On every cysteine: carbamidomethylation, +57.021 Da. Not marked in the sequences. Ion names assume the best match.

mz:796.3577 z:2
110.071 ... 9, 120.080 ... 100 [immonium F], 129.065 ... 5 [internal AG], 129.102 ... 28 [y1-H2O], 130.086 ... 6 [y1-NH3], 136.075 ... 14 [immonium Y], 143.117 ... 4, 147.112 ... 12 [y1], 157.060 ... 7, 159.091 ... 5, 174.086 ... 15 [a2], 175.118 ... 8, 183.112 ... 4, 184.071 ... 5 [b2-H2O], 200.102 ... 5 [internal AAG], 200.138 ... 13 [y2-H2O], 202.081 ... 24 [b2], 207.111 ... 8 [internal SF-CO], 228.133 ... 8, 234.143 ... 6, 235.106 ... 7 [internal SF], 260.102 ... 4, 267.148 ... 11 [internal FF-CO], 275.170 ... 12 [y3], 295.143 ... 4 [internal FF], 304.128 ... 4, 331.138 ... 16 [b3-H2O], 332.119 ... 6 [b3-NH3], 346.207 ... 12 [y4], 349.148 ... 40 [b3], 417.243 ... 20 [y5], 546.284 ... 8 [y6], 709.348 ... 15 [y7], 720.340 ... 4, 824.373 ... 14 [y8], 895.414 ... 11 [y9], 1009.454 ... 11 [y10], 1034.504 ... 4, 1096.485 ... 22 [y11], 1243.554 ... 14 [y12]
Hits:
1. NSFFSNADYEAAGAK [0.99]
Modifications: none; Theoretical neutral mass: 1590.6951 Da; Backbone bonds with an ion: 12 of 14; Protein match: proton-translocating NAD(P)(+) transhydrogenase (PTTT1_LOCUS33741, A0A8J9T9P8); Neutral mass: 1590.701 Da; Order not fixed by the main ion series: N1-S2, G13-A14

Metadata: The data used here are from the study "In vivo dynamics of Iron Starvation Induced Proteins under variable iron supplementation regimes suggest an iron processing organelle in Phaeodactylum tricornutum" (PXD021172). Taxon: Phaeodactylum tricornutum. Sample details: material: cells. Digested with trypsin. Instrument of acquisition: Q Exactive Plus.